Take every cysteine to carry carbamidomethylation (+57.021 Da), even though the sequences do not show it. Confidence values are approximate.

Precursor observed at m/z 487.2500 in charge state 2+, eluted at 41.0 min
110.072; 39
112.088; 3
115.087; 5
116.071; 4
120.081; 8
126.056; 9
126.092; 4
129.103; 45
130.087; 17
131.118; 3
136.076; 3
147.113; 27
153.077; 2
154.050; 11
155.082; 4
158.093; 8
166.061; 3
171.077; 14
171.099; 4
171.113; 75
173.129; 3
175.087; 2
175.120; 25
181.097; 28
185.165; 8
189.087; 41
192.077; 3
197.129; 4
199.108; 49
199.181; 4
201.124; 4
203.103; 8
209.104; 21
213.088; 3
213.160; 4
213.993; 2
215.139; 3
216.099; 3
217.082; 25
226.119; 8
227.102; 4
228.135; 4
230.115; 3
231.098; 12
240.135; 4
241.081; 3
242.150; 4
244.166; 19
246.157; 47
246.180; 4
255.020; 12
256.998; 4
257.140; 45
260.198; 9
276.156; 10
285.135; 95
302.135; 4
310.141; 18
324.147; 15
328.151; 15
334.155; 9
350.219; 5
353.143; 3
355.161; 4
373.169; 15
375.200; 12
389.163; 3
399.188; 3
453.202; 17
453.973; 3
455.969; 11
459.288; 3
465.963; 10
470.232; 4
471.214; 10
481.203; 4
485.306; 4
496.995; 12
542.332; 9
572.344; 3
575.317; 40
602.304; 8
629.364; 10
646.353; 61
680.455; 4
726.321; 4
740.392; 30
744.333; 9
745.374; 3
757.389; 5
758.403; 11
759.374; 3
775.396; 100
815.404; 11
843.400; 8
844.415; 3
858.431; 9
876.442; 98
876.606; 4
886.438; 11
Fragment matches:
  175.120 y1
  246.157 y2
  375.200 y3
  575.317 y5
  646.353 y6
  775.396 y7
  876.442 y8
  199.108 b2
  328.151 b3
  399.188 b4
  158.093 y1-NH3
  757.389 y7-H2O
  858.431 y8-H2O
  181.097 b2-H2O
  310.141 b3-H2O
  171.113 a2
  173.129 SI-CO internal
  201.124 SI internal
  203.103 TE-CO internal
  213.088 TE-H2O internal
  231.098 TE internal
  302.135 TEA internal
  112.088 R-NH3 immonium
Proposed peptides:
* PTEASIEAR (confidence 99%)
Modified residues: none
Formula: C40H68N12O16
Calculated mass: 972.4876 Da
Error: -2.2 ppm
Taxon: Homo sapiens
Observed mass: 972.485 Da

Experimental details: The sample was prepared from Homo sapiens. Sample details: strain: HEK293T; material: cells; method: Q Exactive, data-dependent MS/MS. Digestion protease: trypsin. For these spectra the fragmentation method was HCD.